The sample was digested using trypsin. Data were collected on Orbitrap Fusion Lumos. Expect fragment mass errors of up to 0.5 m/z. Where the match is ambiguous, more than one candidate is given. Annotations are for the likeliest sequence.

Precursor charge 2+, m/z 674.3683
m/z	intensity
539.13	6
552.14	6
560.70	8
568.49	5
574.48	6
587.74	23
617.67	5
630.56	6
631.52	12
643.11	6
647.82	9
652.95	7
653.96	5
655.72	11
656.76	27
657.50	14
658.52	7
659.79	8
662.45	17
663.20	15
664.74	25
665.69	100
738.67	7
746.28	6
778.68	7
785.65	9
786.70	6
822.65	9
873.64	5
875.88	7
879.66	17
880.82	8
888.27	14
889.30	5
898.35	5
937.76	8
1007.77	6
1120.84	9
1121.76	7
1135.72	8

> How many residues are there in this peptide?
A total of 12 residues.

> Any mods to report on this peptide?
No modifications to list.

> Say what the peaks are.
- y6, 631.52
- y7 +F, 778.68
- y8 +T, 879.66
- y9 +Q, 1007.77
- y10 +L, 1120.84
- precursor-H2O²⁺, 665.69
- y8+i, 880.82
- y10+i, 1121.76

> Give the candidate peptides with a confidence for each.
QVLQTFAQDLGK 0.99

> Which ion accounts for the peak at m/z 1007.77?
m/z 1007.77 represents y9, namely the last 9 residues (QTFAQDLGK), charge 1+.

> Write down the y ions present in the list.
y6, y7, y8, y9 and y10.